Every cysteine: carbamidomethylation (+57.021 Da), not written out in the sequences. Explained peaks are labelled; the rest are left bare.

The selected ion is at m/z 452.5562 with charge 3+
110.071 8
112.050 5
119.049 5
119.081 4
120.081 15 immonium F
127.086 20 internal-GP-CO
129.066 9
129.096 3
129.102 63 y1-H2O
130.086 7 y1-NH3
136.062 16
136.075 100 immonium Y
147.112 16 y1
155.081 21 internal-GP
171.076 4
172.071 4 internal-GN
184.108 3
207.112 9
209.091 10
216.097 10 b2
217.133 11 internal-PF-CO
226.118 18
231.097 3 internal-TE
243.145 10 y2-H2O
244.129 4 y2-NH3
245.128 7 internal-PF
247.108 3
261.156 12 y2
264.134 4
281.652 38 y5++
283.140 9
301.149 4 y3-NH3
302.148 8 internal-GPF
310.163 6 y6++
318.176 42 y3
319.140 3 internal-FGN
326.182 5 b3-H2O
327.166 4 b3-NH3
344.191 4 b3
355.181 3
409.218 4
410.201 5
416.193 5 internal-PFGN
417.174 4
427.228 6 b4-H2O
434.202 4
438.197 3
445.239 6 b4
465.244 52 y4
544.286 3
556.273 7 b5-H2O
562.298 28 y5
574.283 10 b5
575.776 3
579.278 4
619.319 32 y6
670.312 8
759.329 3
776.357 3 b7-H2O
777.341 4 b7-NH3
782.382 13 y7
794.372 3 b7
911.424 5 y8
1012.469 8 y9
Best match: TNKTEYGPFGNK
Confidence in the match: 99%
Modified residues: none | Calculated monoisotopic mass: 1354.6517 Da | Error: -3.7 ppm | Share of listed intensity explained: 79% | Bonds covered: 10 of 11 | Neutral mass: 1354.647 Da | Residues whose order the peaks leave open: T1-N2

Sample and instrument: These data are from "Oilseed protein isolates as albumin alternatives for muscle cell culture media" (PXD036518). The sample: organism: Brassica napus; material: rapeseed protein isolate; extract: alkaline extraction, acid precipitation, soluble at pH 7.2, ultrafiltration 3 kDa. Cleavage enzyme: trypsin. Fragmentation: HCD; instrument: Orbitrap Exploris 480.